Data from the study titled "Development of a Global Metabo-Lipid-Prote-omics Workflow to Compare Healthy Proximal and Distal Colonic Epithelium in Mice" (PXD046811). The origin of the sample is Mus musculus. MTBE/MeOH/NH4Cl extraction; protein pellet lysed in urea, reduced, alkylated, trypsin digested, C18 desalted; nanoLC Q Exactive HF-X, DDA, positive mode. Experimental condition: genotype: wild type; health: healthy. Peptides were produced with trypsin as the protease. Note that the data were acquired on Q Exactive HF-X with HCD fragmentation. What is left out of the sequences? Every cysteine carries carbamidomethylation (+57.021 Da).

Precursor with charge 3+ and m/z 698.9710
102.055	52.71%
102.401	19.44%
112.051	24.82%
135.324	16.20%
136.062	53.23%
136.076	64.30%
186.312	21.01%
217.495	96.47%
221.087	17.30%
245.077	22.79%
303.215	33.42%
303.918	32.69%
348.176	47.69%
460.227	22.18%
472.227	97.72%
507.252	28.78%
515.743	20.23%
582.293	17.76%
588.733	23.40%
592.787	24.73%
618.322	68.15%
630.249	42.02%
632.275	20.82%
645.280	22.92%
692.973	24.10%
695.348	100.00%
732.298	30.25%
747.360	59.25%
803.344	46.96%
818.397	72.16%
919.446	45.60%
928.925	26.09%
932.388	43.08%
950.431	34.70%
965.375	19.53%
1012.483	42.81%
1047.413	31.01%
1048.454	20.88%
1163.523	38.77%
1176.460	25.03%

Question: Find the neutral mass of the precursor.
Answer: In daltons, 2093.891, from (m/z − 1.00728) × 3.

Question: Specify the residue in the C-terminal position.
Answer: Arginine, written R.

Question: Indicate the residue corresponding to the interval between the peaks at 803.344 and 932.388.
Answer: Observed 129.044, residue mass 129.043, matched to glutamate (E).

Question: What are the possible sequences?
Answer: RMQNDSAEN(deam)ETAEGEEKR - secure

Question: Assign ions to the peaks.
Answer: immonium E = 102.055, EN(deam) internal = 245.077, y2 = 303.215, y8 2+ = 460.227, y9-H2O 2+ = 515.743, b10 2+ = 588.733, y5 = 618.322, b11-H2O 2+ = 630.249, b5 = 645.280, precursor-H2O 3+ = 692.973, b6 = 732.298, y6 = 747.360, b7 = 803.344, y7 = 818.397, y8 = 919.446, b8 = 932.388, b9 = 1047.413, y10 = 1163.523, b10 = 1176.460

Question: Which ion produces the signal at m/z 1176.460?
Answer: m/z 1176.460 is due to b10, that is, the first 10 residues (RMQNDSAENE), charge 1+.

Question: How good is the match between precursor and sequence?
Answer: Compared with the calculated m/z (698.9713), the error amounts to -0.4 ppm.